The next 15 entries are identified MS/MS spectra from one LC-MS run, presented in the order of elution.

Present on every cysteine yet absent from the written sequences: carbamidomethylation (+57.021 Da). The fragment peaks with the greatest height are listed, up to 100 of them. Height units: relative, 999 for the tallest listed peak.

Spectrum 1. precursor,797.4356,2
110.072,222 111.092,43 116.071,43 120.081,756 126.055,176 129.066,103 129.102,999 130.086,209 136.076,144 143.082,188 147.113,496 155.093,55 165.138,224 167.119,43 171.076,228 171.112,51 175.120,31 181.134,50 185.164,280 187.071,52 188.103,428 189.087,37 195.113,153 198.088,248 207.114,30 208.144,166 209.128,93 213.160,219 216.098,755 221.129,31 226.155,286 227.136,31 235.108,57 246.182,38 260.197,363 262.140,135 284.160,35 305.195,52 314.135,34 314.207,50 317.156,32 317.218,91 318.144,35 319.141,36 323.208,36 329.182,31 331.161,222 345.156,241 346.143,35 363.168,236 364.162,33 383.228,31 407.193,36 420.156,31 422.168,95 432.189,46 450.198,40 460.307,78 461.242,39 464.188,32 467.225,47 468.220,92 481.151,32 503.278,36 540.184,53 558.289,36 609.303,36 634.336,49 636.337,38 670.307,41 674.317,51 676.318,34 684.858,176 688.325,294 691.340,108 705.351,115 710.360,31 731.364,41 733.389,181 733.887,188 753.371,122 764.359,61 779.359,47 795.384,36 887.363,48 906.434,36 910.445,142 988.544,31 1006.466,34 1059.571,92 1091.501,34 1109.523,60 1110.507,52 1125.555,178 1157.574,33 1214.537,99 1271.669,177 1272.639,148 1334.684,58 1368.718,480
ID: KPPPDAHYVETVLK
P(correct): 0.99
Assigned peaks:
y_1-H2O	129.102
y_1	147.113
y_12	1368.718
y_2	260.197
b_2	226.155
imm H	110.072
y_1-NH3	130.086
y_13²⁺ isotope	733.887
y_13²⁺	733.389
y_11	1271.669
y_12²⁺	684.858
b_2-H2O	208.144
imm Y	136.076
b_2-NH3	209.128
y_9	1059.571
y_4	460.307
b_12	1334.684
b_3-H2O	305.195
int(TVL)	314.207
y_11²⁺	636.337
b_8	906.434
b_3	323.208
b_11-H2O²⁺	609.303
int(PPPD)	407.193
y_10-NH3	1157.574
y_8	988.544

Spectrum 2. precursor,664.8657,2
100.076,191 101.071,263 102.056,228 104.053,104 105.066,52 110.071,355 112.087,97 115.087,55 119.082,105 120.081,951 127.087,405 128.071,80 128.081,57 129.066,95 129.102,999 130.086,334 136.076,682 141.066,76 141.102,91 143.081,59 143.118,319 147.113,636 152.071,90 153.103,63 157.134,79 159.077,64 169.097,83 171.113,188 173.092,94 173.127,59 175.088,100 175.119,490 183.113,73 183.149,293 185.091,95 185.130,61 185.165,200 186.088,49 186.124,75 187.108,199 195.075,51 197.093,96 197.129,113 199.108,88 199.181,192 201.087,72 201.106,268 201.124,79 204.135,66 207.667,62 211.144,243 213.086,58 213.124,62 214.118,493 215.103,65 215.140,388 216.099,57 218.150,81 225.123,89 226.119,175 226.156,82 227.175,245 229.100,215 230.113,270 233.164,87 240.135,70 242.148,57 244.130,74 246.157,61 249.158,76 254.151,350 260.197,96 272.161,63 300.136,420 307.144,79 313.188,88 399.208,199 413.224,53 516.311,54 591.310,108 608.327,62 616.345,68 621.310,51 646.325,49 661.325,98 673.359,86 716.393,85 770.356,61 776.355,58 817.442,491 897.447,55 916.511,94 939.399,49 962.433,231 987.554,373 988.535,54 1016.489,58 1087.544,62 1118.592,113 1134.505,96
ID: IPMAVTAENLAAK
P(correct): 0.99
Assigned peaks:
y_1-H2O	129.102
y_1	147.113
y_8	817.442
y_10	987.554
y_1-NH3	130.086
a_2	183.149
b_2	211.144
imm E	102.056
y_11	1118.592
imm M	104.053
y_9	916.511
y_7	716.393
y_2	218.150
y_2-NH3	201.124
y_3-NH3	272.161
y_12²⁺	608.327
y_5	516.311
b_4	413.224

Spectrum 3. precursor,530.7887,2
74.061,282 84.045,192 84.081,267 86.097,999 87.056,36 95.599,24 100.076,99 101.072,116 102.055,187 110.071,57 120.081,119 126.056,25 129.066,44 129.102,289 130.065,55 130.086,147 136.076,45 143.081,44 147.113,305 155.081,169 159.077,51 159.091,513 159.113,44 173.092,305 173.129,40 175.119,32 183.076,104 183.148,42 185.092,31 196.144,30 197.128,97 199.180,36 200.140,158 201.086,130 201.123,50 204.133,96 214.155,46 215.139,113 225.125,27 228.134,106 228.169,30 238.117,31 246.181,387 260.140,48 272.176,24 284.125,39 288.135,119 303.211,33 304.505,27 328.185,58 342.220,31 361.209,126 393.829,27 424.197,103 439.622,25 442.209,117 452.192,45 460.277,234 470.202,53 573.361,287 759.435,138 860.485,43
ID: EATWIVDVK
P(correct): 0.99
Assigned peaks:
imm L/I	86.097
imm W	159.091
y_2	246.181
a_2	173.092
y_1	147.113
y_1-H2O	129.102
y_5	573.361
imm T	74.061
imm K-NH3	84.081
y_4	460.277
imm E-H2O	84.045
a_1	102.055
y_1-NH3	130.086
y_6	759.435
b_2	201.086
y_3	361.209
int(TW)	288.135
b_2-H2O	183.076
int(IVD)	328.185
b_4-H2O	470.202
int(TW-CO)	260.140
y_7	860.485
b_3-H2O	284.125
y_2-H2O	228.169

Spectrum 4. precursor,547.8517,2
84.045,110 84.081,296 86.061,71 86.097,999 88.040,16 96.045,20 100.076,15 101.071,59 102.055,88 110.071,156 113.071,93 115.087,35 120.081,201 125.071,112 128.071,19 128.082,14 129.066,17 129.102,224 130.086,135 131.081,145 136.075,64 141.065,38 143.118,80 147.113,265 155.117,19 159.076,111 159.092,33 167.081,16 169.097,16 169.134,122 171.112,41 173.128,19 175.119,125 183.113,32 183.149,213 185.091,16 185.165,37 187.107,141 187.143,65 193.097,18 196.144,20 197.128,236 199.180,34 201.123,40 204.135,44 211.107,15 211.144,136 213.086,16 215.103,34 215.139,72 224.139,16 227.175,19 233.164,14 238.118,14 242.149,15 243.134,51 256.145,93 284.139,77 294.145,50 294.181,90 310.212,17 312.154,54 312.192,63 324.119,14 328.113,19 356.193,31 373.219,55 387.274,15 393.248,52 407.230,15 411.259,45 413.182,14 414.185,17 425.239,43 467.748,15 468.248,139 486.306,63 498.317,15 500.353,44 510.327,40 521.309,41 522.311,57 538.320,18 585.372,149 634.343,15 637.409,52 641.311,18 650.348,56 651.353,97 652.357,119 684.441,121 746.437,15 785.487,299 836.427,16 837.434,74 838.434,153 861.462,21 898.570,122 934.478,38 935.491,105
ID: VPITVVIPTR
P(correct): 0.99
Assigned peaks:
imm L/I	86.097
y_7	785.487
b_2	197.128
y_5	585.372
y_1	175.119
a_2	169.134
y_8	898.570
y_6	684.441
int(PIT-H2O)	294.181
int(PIT)	312.192
y_4	486.306
y_3	373.219
y_7²⁺	393.248
b_4	411.259
b_5	510.327
y_3-NH3	356.193
b_3	310.212
y_9²⁺	498.317

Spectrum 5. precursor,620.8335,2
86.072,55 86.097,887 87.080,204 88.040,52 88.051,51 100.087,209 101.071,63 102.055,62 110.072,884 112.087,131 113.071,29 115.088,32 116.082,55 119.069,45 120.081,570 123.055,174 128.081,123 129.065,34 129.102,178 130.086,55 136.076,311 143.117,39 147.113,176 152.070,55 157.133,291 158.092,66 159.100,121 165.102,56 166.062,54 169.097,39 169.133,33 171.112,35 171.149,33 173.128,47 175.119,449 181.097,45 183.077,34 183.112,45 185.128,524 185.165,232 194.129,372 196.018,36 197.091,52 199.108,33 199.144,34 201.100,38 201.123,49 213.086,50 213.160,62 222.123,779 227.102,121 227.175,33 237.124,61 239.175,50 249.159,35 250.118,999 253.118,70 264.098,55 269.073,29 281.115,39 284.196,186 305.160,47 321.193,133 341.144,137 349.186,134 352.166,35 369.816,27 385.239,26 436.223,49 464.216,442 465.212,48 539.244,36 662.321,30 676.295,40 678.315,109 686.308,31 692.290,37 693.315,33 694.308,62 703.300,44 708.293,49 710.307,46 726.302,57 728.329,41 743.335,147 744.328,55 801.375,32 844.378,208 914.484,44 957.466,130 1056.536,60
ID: ALVLTGFGGYDK
P(correct): 0.99
Assigned peaks:
imm L/I	86.097
imm F	120.081
b_2	185.128
y_4-H2O	464.216
imm Y	136.076
a_2	157.133
y_8	844.378
b_3	284.196
y_1-H2O	129.102
y_1	147.113
y_7	743.335
y_9	957.466
y_10	1056.536
y_7-NH3	726.302
y_1-NH3	130.086
imm D	88.040
y_5	539.244
y_6	686.308

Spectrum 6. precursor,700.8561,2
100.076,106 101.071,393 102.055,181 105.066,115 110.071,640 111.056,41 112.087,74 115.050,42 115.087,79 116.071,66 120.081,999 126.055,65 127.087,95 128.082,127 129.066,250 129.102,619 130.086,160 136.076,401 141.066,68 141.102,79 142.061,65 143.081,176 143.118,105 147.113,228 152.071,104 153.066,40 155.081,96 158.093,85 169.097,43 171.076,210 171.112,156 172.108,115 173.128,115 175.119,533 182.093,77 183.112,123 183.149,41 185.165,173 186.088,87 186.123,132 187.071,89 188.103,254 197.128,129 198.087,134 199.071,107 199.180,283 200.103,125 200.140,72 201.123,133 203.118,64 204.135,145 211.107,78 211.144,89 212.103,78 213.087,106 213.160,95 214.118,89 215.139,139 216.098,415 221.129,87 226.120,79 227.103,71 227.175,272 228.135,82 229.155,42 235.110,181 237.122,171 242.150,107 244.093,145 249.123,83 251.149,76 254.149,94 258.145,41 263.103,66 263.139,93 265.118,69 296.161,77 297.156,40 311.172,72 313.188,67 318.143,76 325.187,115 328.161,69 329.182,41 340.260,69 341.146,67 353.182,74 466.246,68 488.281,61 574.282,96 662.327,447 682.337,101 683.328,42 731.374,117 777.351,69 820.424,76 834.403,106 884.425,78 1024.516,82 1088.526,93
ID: QALGFAM[+15.9949]SLGFSR
P(correct): 0.90
Assigned peaks:
imm F	120.081
y_1	175.119
a_1	101.071
b_2	200.103
a_2	172.108
int(ALG)	242.150
y_10	1088.526
y_1-NH3	158.093
y_10-CH4SO	1024.516
y_8	884.425
b_3-NH3	296.161
b_2-H2O	182.093
imm R-NH3	112.087
b_4-NH3	353.182
y_4	466.246
b_3	313.188
int(SLG)	258.145

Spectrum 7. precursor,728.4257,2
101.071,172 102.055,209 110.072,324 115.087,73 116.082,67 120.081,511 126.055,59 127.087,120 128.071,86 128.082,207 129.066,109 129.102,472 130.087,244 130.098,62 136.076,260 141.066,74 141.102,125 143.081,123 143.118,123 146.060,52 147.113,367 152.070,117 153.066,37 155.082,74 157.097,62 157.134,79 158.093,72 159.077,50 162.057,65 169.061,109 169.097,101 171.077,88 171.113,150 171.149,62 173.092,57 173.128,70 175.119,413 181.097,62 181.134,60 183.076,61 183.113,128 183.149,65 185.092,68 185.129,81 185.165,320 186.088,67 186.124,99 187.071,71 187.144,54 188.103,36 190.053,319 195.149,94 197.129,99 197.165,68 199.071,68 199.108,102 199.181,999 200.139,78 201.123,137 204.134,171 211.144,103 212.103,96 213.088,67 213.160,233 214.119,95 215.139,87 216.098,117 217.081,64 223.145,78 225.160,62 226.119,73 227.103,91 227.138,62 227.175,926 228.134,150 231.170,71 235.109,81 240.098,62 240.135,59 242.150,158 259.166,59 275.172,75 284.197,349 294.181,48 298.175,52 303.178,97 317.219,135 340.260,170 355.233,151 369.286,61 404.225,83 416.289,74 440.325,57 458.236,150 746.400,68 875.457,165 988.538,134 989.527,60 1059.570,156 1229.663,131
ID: ILGLAIESQDVGIK
P(correct): 0.98
Assigned peaks:
a_2	199.181
b_2	227.175
y_1-H2O	129.102
y_1	147.113
b_3	284.197
y_1-NH3	130.087
imm E	102.055
imm Q	101.071
y_8	875.457
int(GLA)	242.150
y_10	1059.570
int(LGLA)	355.233
y_3	317.219
y_9	988.538
y_12	1229.663
y_4	416.289
y_7	746.400

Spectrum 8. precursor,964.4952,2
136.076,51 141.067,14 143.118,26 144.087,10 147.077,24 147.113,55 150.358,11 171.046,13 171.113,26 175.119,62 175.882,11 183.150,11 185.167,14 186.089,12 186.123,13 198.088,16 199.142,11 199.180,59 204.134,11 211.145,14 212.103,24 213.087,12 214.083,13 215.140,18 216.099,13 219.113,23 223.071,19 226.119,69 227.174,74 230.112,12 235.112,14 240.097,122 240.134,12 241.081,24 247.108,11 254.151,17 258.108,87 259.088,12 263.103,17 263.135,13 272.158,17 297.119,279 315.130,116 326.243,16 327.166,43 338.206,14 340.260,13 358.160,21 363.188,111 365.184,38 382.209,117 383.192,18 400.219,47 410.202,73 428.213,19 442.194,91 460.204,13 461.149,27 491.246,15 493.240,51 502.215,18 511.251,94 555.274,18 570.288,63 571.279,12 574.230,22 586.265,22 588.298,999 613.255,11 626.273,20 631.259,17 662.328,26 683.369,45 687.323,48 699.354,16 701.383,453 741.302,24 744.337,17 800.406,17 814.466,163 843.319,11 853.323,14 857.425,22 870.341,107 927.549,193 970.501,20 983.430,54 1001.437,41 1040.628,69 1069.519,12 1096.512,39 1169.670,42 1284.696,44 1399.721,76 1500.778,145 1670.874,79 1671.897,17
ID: EQGLTDDEILILPQTDK
P(correct): 0.99
Assigned peaks:
y_5	588.298
y_6	701.383
b_3-H2O	297.119
y_8	927.549
y_7	814.466
y_13	1500.778
b_2-H2O	240.097
b_3	315.130
y_3	363.188
b_8-H2O	870.341
b_5-H2O	511.251
int(PQTD)	442.194
b_2	258.108
y_15	1670.874
y_12	1399.721
int(IL)	227.174
b_4-H2O	410.202
y_9	1040.628
int(PQ)	226.119
y_5-H2O	570.288
int(IL-CO)	199.180
y_1	147.113
b_9-H2O	983.430
a_4	400.219
y_6-H2O	683.369
y_11	1284.696
int(PQT)	327.166
y_10	1169.670
b_9	1001.437
b_10-H2O	1096.512
int(TDDE)	461.149
int(GL)	171.113
int(GL-CO)	143.118
b_7-H2O	741.302
b_2-NH3	241.081
int(DEI)	358.160
b_6-H2O	626.273
b_4	428.213
int(LT)	215.140
int(GLT)	272.158
int(GLT-H2O)	254.151
y_4	491.246
int(LP)	211.145
int(ILI)	340.260
a_2	230.112
y_5-NH3	571.279
int(QG)	186.089
int(LP-CO)	183.150

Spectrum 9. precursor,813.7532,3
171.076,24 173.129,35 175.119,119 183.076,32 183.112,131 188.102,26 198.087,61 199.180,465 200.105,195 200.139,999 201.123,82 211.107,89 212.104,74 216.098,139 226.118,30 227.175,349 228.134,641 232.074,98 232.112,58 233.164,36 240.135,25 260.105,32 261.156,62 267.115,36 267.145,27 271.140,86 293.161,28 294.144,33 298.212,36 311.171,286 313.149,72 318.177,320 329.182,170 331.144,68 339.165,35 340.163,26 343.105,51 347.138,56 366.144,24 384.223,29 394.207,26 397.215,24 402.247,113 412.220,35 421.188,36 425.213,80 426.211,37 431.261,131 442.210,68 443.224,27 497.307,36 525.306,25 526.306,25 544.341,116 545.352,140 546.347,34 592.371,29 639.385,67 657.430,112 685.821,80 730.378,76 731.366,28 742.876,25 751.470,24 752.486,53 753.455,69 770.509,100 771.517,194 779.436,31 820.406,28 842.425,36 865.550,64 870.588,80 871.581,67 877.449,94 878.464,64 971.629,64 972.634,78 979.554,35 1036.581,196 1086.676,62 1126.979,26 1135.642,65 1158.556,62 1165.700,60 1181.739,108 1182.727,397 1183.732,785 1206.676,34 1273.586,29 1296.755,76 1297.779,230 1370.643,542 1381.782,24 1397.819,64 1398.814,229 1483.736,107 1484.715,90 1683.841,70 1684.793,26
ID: LIAQACVSILPDSGHFNVDNIR
P(correct): 0.99
Assigned peaks:
y_12	1370.643
a_2	199.180
b_2	227.175
y_1	175.119
y_3	402.247
y_13	1483.736
y_7	877.449
int(AQA)	271.140
y_12²⁺	685.821
y_6	730.378
y_15	1683.841
int(ACV)	331.144
y_10	1158.556
int(CVS)	347.138
b_5	497.307
y_15²⁺	842.425
b_3	298.212
y_11	1273.586
int(IAQA)	384.223
Apparently also in the isolation window: NLTNPNTVIILIGNK [z=2] - b_2 228.134, y_2 261.156, y_3 318.177, b_3 329.182, y_4 431.261, b_4 443.224, y_5 544.341, y_6 657.430, y_7 770.509

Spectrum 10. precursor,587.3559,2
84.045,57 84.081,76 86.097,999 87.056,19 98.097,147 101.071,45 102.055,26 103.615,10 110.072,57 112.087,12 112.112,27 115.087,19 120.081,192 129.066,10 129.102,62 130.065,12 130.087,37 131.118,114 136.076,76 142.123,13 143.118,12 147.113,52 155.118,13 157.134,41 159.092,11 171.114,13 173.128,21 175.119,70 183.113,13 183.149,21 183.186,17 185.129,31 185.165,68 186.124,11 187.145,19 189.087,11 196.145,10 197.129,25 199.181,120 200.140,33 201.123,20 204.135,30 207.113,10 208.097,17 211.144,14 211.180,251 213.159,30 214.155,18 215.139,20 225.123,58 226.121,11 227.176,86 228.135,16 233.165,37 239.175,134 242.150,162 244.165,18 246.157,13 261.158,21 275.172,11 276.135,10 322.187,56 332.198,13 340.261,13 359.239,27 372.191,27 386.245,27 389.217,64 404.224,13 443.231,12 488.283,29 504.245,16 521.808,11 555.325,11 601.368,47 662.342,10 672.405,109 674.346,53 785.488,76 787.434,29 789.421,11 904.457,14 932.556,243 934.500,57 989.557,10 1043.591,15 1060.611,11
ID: IQFLAIEIAR
P(correct): 0.99
Assigned peaks:
imm L/I	86.097
y_8	932.556
imm F	120.081
b_2	242.150
y_6	672.405
y_7	785.488
y_1	175.119
b_3	389.217
b_2-NH3	225.123
imm E-H2O	84.045
y_5	601.368
imm Q	101.071
int(LA-CO)	157.134
int(FL-CO)	233.165
int(LA)	185.129
y_4	488.283
y_3	359.239
b_3-NH3	372.191
imm E	102.055
int(FL)	261.158
a_2	214.155
y_9-NH3	1043.591
int(FLA)	332.198
y_2	246.157
imm R-NH3	112.087
y_9	1060.611
b_5-H2O	555.325
y_9-H2O²⁺	521.808
int(QF)	276.135

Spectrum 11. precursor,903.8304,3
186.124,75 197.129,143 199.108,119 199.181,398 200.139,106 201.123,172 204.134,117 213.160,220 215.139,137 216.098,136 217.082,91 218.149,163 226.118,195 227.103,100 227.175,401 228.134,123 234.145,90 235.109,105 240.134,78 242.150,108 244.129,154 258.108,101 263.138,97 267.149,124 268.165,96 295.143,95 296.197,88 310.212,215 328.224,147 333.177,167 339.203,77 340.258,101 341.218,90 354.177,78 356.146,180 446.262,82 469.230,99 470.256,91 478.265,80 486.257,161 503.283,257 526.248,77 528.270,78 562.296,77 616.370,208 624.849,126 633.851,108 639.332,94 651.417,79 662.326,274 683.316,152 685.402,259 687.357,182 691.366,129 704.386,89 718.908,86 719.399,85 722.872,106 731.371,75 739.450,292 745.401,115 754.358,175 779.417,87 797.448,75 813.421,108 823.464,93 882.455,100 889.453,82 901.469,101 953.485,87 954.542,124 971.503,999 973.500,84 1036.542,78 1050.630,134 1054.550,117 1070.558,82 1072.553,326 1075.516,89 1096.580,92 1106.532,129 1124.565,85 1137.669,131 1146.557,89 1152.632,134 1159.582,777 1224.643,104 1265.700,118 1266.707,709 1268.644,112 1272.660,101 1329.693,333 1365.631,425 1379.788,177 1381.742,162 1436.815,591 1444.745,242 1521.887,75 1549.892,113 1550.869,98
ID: KPAVAALGDLTDLPTYEHIQAALSSK
P(correct): 0.90
Assigned peaks:
y_12-H2O	1329.693
y_13	1444.745
y_7-NH3	687.357
b_12	1152.632
b_13-NH3²⁺	624.849
y_9	954.542
b_13	1265.700
y_13²⁺	722.872
b_9	823.464
y_2	234.145
y_7	704.386
y_14²⁺	779.417
b_7	651.417

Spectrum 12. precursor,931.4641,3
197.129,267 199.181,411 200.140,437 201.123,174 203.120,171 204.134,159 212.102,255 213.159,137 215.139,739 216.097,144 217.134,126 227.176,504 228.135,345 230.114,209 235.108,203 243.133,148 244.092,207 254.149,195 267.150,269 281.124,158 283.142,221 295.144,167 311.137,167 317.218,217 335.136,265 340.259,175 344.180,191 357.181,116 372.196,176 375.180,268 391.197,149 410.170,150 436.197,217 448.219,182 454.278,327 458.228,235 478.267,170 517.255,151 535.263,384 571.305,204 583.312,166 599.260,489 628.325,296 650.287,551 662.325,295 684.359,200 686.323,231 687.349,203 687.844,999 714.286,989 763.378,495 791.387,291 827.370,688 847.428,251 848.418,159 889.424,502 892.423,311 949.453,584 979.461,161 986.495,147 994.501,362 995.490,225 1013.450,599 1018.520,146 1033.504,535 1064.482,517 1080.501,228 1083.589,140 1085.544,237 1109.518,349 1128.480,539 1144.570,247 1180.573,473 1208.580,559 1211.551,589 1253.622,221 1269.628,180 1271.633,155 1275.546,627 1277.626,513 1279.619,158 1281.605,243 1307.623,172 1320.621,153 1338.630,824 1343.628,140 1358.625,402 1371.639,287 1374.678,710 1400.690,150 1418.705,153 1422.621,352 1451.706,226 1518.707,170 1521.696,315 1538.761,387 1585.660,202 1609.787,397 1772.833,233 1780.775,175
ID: FFTGHLDAPVVSFPPFPGNEANYLR
P(correct): 0.90
Assigned peaks:
y_12²⁺	687.844
y_12	1374.678
y_9	1033.504
y_11	1277.626
b_8	889.424
y_10	1180.573
a_2	267.150
b_10	1085.544
b_12-H2O	1253.622
b_2	295.144
b_12	1271.633
b_13	1418.705
y_9²⁺	517.255
b_13-H2O	1400.690
Apparently also in the isolation window: AM[+15.9949]RPGVYTSTQYFFDWIDYNM[+15.9949]R [z=3] - b_3 375.180, y_3 436.197, y_4 599.260, b_6 628.325, y_5 714.286, b_7 791.387, y_6 827.370, b_9 979.461, y_7 1013.450, y_8 1128.480, y_9 1275.546, b_12 1371.639, y_10 1422.621, b_13 1518.707

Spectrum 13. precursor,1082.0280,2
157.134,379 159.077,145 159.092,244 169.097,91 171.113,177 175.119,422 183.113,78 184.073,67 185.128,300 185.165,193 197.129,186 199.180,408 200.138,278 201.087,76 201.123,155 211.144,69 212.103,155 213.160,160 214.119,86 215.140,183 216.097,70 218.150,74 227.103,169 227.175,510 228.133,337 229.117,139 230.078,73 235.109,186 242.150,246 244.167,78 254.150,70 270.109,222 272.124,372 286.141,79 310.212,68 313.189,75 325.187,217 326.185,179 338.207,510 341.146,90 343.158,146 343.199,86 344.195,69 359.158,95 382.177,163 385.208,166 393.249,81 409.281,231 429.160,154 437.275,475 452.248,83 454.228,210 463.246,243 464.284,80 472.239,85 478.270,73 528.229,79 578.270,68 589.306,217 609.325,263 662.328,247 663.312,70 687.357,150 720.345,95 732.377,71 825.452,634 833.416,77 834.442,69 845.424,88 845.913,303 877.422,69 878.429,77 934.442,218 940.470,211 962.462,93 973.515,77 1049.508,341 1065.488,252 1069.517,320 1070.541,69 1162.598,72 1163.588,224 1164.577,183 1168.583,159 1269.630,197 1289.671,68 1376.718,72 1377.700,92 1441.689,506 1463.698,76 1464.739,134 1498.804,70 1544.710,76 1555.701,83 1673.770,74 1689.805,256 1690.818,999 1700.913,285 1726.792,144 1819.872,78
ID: AYFILDEFVMGGEIQDTSK
P(correct): 0.90
Assigned peaks:
y_10	1065.488
y_9	934.442
b_2	235.109
y_11	1164.577
b_3	382.177
y_14	1555.701
y_8 isotope	878.429
y_8	877.422
y_5	578.270
Apparently also in the isolation window: AIGTEPESDVLSEIMHSFAK [z=2] - b_2 185.128, y_2 218.150, b_3 242.150, b_4 343.199, y_4 452.248, b_5 472.239, y_5 589.306, y_9 1049.508, y_10 1162.598

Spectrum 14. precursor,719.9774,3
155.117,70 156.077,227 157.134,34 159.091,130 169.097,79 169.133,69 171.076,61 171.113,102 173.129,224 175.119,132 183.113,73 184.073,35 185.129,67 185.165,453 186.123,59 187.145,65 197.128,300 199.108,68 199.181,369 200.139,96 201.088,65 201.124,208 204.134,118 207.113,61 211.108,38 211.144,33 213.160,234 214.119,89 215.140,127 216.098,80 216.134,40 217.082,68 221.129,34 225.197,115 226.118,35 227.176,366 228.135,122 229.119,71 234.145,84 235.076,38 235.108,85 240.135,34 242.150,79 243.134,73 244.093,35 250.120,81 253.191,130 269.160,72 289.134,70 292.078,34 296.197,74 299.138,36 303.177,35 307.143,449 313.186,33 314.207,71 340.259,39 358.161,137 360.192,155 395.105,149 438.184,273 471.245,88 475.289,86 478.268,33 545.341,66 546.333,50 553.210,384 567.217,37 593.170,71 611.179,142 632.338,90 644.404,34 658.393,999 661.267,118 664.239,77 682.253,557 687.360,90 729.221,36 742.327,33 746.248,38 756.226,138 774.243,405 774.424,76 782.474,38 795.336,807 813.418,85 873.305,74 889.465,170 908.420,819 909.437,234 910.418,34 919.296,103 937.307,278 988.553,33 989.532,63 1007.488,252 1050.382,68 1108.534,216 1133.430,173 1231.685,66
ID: M[+15.9949]SCSEYYLTVIIEDMCK
P(correct): 0.99
Assigned peaks:
y_7	908.420
y_6	795.336
y_5	682.253
y_2	307.143
b_6	774.243
y_4	553.210
b_7	937.307
y_3	438.184
y_8	1007.488
y_9	1108.534
b_9-H2O	1133.430
b_3	395.105
b_5	611.179
b_6-H2O	756.226
int(IED)	358.161
b_7-H2O	919.296
int(IIED)	471.245
y_5-H2O	664.239
b_7-CH4SO	873.305
int(LTV-H2O)	296.197
int(LTV)	314.207
b_5-H2O	593.170
y_2-H2O	289.134
b_8	1050.382
b_2-CH4SO	171.076
b_2	235.076
a_6	746.248

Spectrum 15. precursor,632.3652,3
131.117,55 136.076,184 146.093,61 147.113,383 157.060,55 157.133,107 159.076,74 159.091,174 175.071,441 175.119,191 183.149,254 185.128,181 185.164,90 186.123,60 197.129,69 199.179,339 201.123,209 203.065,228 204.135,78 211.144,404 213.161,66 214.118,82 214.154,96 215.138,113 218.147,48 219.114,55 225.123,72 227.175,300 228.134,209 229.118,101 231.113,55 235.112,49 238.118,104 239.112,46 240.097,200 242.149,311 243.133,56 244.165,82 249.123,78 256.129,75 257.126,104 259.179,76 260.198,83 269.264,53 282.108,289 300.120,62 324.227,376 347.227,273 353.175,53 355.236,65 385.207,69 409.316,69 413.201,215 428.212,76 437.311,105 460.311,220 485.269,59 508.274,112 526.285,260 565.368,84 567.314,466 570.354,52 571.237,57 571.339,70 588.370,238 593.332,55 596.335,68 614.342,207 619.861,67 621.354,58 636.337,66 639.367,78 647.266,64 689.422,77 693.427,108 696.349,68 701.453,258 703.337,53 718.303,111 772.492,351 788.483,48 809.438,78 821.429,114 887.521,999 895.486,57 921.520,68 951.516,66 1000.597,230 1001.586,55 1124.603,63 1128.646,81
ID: DSPLLLQQIDALQLSLK
P(correct): 0.99
Assigned peaks:
y_8	887.521
a_2	175.071
y_1	147.113
int(PLL)	324.227
y_7	772.492
b_3-H2O	282.108
y_3	347.227
b_5	526.285
y_6	701.453
y_5	588.370
y_9	1000.597
b_2	203.065
y_4	460.311
b_4	413.201
b_5-H2O	508.274
int(PLLLQQ)	693.427
int(PLLL)	437.311
int(PLLLQ)	565.368
y_2	260.198
y_10	1128.646
b_6	639.367
int(QIDA)	428.212
y_5-NH3	571.339
a_4	385.207
y_11-H2O²⁺	619.861
b_3	300.120
b_6-H2O	621.354
b_8	895.486
y_5-H2O	570.354

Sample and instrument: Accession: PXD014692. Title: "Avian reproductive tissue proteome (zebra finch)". Species of origin: Taeniopygia guttata. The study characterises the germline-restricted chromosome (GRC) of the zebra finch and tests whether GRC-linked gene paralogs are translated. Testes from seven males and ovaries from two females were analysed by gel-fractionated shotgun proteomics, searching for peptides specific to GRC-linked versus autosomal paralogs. Gonads dounced in RIPA buffer, 150 µg protein run on NuPAGE gel, 4 molecular-weight fractions per sample, in-gel trypsin digestion, StageTip desalting; EASY-nLC 1200 C18 215-min gradient, Q Exactive HF Top20 DDA, MaxQuant LFQ. Conditions of this sample: run type: fraction series; extract: RIPA buffer protein extract, SDS-PAGE in-gel tryptic digest. Protease used: trypsin. Which fragmentation method? HCD.